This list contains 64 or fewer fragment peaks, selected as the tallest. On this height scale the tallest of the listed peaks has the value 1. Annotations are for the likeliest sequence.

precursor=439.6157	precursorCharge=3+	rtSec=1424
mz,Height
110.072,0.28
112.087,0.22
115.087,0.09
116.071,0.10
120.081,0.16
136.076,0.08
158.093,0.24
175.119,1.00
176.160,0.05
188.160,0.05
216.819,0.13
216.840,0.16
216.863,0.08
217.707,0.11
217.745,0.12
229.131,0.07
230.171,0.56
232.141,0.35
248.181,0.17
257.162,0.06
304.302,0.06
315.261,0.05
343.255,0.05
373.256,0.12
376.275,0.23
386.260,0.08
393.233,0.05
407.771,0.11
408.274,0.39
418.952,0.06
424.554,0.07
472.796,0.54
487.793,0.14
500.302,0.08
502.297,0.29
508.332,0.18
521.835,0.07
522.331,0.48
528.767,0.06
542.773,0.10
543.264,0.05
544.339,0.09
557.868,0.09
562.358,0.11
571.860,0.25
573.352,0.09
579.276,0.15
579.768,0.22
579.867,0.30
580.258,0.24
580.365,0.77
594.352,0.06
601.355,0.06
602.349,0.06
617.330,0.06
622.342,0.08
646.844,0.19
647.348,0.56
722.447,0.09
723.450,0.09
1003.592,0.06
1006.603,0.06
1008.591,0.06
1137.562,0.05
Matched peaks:
  112.087 imm. R-NH3
  158.093 y_1-NH3
  175.119 y_1
  230.171 whole tag
  257.162 y_2-NH3
  315.261 a_1
  343.255 b_1
  373.256 y_3
  408.274 b_3++
  472.796 b_4++
  487.793 y_6++
  502.297 y_4
  522.331 b_5++
  571.860 b_6++
  617.330 y_5
Proposed peptide: [TMT6plex]-LK[TMT6plex]DEVVR - 0.99
PTMs: a TMT 6/10/11-plex tag on the N-terminus and a TMT 6/10/11-plex tag on K2 | Theoretical neutral mass: 1315.8229 Da | Precursor mass error: +1.8 ppm | Order not shown by the fragments: none

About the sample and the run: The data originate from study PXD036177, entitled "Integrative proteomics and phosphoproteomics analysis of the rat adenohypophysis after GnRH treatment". Sample species: Rattus norvegicus. Experimental condition: material: adenohypophysis; multiplexed conditions: negative control and GnRH (gonadorelin) treated. The sample was digested using trypsin. Fragmentation by HCD; spectra measured on Q Exactive HF.